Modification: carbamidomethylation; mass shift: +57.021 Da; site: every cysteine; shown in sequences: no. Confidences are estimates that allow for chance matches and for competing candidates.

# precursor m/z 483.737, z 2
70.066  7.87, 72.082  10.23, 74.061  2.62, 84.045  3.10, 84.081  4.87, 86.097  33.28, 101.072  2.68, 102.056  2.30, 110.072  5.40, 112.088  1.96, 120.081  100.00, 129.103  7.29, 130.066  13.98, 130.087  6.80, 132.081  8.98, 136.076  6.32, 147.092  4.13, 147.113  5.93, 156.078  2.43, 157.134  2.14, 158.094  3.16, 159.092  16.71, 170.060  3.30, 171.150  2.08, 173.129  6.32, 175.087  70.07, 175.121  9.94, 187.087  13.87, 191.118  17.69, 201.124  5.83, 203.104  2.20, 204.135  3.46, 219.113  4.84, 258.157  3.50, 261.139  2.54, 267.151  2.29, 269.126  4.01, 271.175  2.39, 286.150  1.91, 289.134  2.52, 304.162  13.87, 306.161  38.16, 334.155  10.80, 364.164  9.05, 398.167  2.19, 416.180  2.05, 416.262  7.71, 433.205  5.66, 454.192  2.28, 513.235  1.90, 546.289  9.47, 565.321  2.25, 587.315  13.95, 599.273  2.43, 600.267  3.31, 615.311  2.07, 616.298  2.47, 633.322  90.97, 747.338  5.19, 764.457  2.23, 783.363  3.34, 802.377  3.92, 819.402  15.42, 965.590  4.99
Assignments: {"y1 +R": 175.121, "y2 +T(+27.99)": 304.162, "y3 +E": 433.205, "y4 +L": 546.289, "y5 +S": 633.322, "y6 +W": 819.402, "b2 +FW": 334.155, "y1-NH3": 158.094, "y2-H2O": 286.150, "y3-NH3": 416.180, "y5-H2O": 615.311, "y5-NH3": 616.298, "y6-NH3": 802.377, "a2": 306.161, "int. SL-CO": 173.129, "int. SL": 201.124, "immonium E-H2O": 84.045, "immonium L/I": 86.097, "immonium E": 102.056, "immonium R-NH3": 112.088, "immonium F": 120.081, "immonium W": 159.092}
Candidate: FWSLET(+27.99)R
How sure: fairly confident, 90%
Mods: formylation on T6 | Elemental formula: C45H63N11O13 | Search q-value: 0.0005 | Protein: PRO11 (pro11, A0A8S8ZGG8) | Protein positions: 796-802 | Protein's organism: Sordaria macrospora | Measured neutral mass: 965.459 Da

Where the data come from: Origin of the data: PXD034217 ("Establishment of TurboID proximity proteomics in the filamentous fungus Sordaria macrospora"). This sample is of Sordaria macrospora origin. Mycelium ground in liquid nitrogen, lysed, SDS-denatured; biotinylated proteins enriched on Strep-Tactin Sepharose, short SDS-PAGE, in-gel trypsin digest, C18 StageTips; nanoLC C18 50 cm, Q Exactive HF, HCD, label-free quantification (MaxQuant). The sample: material: mycelium; medium: Sordaria Westergaard's medium with 50 nM biotin and 40 mg/L arginine; time: 4 days growth; treatment: biotin boost 10 µM, 30 min; extract: biotin affinity purification (Strep-Tactin). Digestion protease: trypsin. Instrument: Q Exactive HF. Fragments with a clear isotope pattern were recalculated as singly charged ions.